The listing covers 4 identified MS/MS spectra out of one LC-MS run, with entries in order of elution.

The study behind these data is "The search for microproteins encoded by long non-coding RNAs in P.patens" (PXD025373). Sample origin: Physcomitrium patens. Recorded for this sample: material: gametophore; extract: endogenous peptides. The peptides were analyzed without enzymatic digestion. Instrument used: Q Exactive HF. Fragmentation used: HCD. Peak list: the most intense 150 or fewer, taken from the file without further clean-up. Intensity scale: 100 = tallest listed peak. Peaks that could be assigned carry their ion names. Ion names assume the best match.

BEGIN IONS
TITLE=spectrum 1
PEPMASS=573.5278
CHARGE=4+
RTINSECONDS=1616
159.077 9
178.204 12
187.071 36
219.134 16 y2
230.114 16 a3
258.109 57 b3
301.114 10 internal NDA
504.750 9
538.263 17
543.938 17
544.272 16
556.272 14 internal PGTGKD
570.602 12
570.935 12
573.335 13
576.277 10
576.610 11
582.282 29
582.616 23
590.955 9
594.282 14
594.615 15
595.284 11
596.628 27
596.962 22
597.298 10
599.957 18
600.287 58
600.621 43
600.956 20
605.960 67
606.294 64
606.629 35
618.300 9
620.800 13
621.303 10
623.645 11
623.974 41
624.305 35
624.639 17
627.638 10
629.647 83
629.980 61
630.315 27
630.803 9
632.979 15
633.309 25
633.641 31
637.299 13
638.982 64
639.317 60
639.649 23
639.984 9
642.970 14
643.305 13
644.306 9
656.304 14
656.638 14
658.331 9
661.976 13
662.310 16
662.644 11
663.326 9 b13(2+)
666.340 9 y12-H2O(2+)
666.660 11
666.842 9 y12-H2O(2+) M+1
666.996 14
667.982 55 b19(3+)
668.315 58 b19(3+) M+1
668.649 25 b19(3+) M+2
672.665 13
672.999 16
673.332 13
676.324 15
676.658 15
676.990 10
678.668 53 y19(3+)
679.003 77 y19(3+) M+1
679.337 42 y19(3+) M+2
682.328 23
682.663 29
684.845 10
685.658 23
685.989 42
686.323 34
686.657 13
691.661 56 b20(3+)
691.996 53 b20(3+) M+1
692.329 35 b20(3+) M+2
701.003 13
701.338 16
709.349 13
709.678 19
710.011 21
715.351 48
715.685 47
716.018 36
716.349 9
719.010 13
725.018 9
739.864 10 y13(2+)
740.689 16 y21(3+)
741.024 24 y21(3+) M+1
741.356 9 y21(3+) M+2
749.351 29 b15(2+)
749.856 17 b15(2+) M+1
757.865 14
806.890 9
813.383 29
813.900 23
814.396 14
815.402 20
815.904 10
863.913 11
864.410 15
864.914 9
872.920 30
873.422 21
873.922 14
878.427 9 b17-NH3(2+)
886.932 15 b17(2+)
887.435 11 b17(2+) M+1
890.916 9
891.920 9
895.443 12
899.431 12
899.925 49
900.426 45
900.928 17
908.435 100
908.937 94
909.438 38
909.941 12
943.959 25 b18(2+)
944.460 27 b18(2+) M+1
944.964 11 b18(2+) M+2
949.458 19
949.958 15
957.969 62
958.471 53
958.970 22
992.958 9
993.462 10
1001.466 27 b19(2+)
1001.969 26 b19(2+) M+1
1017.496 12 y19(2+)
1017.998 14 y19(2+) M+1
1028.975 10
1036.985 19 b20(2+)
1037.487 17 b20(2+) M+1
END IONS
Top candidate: AGEPGTGKDERNLGDKFNDAVT
Match confidence: 90%

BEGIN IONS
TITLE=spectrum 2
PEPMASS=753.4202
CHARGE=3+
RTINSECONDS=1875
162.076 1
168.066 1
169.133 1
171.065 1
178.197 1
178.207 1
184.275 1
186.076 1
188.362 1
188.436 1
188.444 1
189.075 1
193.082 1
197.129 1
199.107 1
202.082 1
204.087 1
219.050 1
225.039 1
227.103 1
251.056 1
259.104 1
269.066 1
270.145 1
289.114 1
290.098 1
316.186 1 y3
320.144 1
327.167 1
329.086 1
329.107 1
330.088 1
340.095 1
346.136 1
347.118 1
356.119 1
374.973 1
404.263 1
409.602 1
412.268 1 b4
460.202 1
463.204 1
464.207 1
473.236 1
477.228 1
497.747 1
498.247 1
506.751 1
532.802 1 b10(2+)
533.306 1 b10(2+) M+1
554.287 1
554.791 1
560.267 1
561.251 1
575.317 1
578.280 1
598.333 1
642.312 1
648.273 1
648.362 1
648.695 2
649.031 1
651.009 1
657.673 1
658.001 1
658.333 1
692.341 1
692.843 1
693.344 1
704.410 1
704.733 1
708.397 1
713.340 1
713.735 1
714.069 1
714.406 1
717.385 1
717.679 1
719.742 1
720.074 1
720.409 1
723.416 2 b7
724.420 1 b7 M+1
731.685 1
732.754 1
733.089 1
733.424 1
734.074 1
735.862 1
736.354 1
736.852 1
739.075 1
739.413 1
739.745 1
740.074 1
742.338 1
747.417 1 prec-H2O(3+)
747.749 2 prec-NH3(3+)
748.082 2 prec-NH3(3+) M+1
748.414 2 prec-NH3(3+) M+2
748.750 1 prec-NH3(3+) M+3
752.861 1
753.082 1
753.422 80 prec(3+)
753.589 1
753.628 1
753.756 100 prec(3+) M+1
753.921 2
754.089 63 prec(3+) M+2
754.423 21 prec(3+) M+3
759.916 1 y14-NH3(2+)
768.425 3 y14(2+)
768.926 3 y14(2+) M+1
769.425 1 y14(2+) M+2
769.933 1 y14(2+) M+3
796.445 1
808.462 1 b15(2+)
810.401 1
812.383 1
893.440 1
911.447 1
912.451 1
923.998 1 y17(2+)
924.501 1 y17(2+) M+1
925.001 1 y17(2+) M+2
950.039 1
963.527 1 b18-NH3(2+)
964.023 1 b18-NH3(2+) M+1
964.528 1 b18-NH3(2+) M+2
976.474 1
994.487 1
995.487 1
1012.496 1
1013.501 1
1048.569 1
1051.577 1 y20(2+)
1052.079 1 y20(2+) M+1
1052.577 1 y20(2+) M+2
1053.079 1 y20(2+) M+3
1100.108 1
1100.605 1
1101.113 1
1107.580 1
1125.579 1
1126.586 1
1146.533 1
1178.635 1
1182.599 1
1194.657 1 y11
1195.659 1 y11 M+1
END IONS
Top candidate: RAAIPVDNARPLQNVNGRPVT
Match confidence: 90%

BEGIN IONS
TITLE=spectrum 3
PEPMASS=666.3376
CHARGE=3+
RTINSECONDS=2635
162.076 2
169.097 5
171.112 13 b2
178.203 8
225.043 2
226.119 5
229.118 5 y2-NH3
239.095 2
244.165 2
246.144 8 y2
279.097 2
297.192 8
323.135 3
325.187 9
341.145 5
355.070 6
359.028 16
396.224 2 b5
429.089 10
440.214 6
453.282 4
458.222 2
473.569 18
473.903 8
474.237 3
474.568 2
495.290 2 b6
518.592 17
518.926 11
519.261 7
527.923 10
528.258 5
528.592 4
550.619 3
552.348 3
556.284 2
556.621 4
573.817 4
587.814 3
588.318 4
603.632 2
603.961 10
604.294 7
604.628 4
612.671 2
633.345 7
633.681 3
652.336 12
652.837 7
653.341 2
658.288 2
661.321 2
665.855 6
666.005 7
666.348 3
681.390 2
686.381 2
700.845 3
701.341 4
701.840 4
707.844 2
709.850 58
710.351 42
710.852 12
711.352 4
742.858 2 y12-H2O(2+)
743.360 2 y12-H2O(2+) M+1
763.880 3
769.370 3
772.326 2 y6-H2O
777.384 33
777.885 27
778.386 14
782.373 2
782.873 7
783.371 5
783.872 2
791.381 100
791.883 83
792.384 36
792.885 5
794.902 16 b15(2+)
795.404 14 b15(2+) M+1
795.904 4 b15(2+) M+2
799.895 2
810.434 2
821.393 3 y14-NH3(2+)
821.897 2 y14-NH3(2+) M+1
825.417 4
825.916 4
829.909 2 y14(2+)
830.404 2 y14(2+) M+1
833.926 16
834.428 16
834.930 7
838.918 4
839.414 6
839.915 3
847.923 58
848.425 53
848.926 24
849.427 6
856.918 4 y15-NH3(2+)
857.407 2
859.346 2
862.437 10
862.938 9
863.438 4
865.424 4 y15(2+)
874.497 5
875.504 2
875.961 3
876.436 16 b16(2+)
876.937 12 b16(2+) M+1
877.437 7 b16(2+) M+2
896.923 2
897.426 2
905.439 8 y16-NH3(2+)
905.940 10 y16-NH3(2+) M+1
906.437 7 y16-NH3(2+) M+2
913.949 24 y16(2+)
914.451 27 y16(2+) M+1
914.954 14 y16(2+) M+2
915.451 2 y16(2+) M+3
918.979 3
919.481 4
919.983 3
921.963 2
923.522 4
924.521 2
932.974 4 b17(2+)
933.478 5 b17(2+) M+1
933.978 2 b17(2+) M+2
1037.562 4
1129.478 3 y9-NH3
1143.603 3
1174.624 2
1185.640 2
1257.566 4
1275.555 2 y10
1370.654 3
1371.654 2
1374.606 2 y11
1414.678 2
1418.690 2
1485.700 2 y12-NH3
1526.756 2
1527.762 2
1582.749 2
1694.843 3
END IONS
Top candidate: AVPAGVKVEELNHEDYLN
Match confidence: 99%

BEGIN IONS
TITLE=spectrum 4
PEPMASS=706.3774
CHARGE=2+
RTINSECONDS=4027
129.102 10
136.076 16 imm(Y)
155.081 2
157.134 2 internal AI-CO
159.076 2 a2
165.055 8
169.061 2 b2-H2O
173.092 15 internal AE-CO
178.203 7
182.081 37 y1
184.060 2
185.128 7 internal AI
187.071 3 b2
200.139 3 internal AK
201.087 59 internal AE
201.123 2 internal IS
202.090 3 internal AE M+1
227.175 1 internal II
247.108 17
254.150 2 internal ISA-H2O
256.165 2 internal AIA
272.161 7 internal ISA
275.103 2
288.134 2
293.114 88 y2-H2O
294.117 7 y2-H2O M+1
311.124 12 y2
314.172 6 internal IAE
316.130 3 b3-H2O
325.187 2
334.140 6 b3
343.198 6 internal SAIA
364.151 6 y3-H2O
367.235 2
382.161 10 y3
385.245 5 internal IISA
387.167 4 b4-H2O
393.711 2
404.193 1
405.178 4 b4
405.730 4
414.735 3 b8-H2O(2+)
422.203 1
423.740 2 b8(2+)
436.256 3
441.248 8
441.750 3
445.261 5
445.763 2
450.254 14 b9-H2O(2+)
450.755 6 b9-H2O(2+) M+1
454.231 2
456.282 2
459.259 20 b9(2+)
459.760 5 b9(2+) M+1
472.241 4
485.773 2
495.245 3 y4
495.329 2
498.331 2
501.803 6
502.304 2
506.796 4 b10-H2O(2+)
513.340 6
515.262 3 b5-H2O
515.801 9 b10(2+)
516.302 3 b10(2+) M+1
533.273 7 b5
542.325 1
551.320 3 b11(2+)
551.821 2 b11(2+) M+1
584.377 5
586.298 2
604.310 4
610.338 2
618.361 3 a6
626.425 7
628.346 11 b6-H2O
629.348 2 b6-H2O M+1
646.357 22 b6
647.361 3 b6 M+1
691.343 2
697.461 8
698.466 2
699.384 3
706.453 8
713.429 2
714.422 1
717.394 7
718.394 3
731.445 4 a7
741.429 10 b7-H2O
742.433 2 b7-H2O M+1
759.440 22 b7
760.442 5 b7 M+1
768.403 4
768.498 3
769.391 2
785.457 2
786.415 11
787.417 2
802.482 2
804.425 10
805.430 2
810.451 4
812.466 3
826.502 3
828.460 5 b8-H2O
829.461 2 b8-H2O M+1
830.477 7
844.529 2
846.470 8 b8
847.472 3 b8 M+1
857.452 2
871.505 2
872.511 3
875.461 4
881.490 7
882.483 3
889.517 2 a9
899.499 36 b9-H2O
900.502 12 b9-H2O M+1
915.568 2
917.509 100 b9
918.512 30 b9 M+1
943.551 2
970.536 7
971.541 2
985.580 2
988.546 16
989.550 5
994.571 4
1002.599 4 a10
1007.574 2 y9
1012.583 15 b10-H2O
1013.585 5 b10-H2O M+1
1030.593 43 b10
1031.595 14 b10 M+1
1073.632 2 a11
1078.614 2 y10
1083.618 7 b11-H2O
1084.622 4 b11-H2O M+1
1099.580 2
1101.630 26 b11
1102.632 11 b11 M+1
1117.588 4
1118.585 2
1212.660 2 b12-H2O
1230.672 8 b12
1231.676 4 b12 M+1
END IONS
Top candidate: EGFAKIISAIAEY
Match confidence: 99%